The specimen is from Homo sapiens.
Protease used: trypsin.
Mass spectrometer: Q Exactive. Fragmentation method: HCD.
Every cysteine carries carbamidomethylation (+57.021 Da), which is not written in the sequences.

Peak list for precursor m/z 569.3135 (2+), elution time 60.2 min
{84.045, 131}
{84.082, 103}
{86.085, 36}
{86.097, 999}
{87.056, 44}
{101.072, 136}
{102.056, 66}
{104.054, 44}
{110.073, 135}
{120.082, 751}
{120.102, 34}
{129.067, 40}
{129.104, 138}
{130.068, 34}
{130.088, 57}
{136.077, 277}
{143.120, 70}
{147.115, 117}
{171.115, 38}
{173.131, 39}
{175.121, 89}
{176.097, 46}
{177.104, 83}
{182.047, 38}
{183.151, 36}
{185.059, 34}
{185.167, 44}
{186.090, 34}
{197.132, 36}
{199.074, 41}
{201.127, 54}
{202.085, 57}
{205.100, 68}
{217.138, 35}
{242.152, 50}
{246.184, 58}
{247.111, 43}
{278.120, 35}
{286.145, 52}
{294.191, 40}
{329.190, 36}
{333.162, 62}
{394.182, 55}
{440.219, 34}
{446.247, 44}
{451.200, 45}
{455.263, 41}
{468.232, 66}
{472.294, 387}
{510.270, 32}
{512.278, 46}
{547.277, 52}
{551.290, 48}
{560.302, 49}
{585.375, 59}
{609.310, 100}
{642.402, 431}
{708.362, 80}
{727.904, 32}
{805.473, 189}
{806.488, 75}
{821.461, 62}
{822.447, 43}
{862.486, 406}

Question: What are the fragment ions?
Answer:
175.121 → y1
472.294 → y4
585.375 → y5
642.402 → y6
805.473 → y7
862.486 → y8
129.067 → b2
333.162 → b4
455.263 → y4-NH3
101.072 → a2
560.302 → parent-H2O²⁺
143.120 → int. GL-CO
171.115 → int. GL
173.131 → int. IS-CO
177.104 → int. GF-CO
201.127 → int. IS
205.100 → int. GF
86.097 → imm. L/I
120.082 → imm. F
136.077 → imm. Y

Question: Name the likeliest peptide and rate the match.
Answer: AGFGYGLPISR
Conf.: 99%